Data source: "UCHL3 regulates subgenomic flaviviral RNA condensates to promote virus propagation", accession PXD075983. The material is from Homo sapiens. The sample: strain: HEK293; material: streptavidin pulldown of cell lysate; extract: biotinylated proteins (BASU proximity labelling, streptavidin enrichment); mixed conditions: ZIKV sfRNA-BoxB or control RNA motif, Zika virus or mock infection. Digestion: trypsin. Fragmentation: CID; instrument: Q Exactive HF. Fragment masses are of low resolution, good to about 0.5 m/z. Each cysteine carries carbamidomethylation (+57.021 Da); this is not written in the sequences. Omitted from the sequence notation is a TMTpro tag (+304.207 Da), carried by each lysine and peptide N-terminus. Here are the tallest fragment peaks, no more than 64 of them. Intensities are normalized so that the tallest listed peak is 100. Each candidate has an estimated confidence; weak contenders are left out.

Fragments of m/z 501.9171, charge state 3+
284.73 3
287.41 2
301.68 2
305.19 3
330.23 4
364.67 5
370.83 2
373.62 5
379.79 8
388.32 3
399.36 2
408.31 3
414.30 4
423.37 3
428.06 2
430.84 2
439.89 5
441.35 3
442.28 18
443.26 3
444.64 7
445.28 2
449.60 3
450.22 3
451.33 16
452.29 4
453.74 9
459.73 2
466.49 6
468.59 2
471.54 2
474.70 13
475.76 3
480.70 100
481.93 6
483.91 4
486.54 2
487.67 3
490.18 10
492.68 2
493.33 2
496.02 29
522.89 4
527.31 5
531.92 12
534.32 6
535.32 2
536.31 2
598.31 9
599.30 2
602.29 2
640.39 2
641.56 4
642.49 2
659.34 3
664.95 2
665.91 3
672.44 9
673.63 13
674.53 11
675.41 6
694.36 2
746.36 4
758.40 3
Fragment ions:
ion	m/z
y3++	379.79
b1	442.28
b1 iso1	443.26
y1	451.33
y1 iso1	452.29
b5++	453.74
parent-H2O+++	496.02
y6++	531.92
y2	598.31
y2 iso1	599.30
b2	602.29
b3	659.34
b4	746.36
y3	758.40
Top hit: HCGSCM[+15.9949]K (prob. 0.99)
Elemental formula: C48[13C]14H104N14[15N]4O18S3
Cleavages seen: 6 of 6
Protein: Large ribosomal subunit protein eL43 (RPL37A, P61513)
Protein's organism: Homo sapiens
Observed mass: 1502.729 Da